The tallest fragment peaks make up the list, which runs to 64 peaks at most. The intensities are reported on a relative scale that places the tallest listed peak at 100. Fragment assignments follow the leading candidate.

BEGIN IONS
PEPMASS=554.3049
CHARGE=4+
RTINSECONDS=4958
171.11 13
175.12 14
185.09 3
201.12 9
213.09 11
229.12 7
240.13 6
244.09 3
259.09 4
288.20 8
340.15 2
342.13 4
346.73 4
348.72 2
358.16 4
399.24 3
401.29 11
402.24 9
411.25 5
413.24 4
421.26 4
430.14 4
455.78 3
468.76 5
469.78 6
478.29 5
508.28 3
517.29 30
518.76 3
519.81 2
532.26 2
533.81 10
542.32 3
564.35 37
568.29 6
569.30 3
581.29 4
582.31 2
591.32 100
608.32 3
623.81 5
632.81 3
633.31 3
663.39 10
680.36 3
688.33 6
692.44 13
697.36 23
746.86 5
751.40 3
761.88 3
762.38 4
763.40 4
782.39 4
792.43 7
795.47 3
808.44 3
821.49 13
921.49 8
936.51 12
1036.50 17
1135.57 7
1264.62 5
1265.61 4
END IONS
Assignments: y1 175.12, int. DP-CO 185.09, int. VT 201.12, int. DP 213.09, int. QD 244.09, y2 288.20, int. PDE 342.13, y5 2+ 346.73, y3 401.29, y6-H2O 2+ 402.24, y6 2+ 411.25, b7 2+ 413.24, y7 2+ 468.76, b8 2+ 469.78, y8-H2O 2+ 508.28, y8 2+ 517.29, b9 2+ 533.81, y4 564.35, b10-H2O 2+ 582.31, b10 2+ 591.32, b5-NH3 608.32, y5 692.44, b12 2+ 697.36, b13 2+ 761.88, b13 2+ 13C 762.38, b7-NH3 808.44, y6 821.49, y7 936.51
Suggested sequence: SRRPQVTLQDPDEKYLLR
Match probability: 99%
Modified residues: none; Formula: C96H160N30O30; Calculated mass: 2213.1917 Da; Matched intensity: 66%

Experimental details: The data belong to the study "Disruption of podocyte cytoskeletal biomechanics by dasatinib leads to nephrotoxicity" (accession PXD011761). Species sampled: Mus musculus. The protease here was trypsin. The measurements were made on Q Exactive.